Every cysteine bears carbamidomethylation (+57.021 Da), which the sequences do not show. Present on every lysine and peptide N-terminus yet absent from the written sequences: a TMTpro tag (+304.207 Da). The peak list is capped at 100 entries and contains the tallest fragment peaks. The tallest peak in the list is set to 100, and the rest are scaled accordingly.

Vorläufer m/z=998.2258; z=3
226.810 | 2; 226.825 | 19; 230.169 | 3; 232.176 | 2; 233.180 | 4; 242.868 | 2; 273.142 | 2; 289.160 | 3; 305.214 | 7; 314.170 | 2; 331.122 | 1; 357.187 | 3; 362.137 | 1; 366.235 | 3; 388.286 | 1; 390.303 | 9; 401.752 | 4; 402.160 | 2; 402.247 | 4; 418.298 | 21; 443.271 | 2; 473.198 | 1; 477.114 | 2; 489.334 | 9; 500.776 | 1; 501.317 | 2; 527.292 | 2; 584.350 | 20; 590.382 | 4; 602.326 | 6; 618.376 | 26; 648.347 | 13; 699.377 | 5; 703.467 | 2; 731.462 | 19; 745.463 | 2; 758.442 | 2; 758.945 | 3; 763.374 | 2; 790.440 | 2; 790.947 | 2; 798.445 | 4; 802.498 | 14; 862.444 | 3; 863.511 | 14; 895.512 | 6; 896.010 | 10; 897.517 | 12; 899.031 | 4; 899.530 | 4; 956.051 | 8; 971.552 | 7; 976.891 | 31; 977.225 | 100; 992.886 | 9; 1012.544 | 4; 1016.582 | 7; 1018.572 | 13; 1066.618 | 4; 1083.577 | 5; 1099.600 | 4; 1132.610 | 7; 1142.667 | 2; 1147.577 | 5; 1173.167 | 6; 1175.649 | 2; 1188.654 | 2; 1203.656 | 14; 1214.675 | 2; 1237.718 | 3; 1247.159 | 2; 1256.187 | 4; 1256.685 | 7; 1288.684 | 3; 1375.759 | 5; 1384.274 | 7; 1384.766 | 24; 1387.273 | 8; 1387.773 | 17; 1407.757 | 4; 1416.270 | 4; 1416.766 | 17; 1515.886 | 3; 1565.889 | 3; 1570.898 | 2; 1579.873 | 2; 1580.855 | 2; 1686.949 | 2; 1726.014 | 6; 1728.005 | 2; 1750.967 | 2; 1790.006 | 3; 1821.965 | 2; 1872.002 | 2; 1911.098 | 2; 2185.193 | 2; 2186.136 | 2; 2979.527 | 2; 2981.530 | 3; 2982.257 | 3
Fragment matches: y2 (289.160), y3 (402.247), y4 (501.317), y5 (648.347), y6 (763.374), y7 (862.444), y10 (1147.577), y11 (1579.873), y11++ (790.440), y13 (1790.006), y13++ (895.512), b1 (418.298), b2 (489.334), b3 (618.376), b4 (731.462), b5 (802.498), b7 (1018.572), b8 (1132.610), b9 (1203.656), b14++ (1016.582), b17++ (1173.167), y5-CH4SO (584.350), y6-CH4SO (699.377), y7-CH4SO (798.445), y8-CH4SO (897.517), y9-CH4SO (1012.544), y10-CH4SO (1083.577), y11-CH4SO (1515.886), y11-CH4SO++ (758.442), y13-CH4SO (1726.014), y13-CH4SO++ (863.511), y15-CH4SO (1911.098), a1 (390.303), a3 (590.382), a4 (703.467), a9 (1175.649), precursor-CH4SO+++ (976.891), int. AEI (314.170), int. TDN (331.122), int. VDM(+15.99) (362.137), int. ATDN (402.160), whole tag (305.214), y11-CH4SO++ 13C (758.945), y11++ 13C (790.947), y13++ 13C (896.010), precursor-CH4SO+++ 13C (977.225)
Possible identities:
1. IAEIATDNAPIKADVVDM(+15.99)VINR, very high
Modified residues: oxidation on M18
Error: -0.1 ppm
Source protein: 2-methylcitrate dehydratase (Bd2500, Q6MKA6)
Precursor neutral mass: 2991.656 Da
Order not fixed by the main ion series: T6-D7, P10-I11, A13-D14, N21-R22

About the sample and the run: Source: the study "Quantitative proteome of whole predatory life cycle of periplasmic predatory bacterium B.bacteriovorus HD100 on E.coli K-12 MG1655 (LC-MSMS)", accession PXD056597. Taxon: Bdellovibrio bacteriovorus HD100. Sample details: strain: HD100 and K-12 MG1655; material: cell pellet; genotype: wild type; medium: Ca/HEPES buffer. Digestion was done with trypsin. Spectra from Orbitrap Fusion Lumos.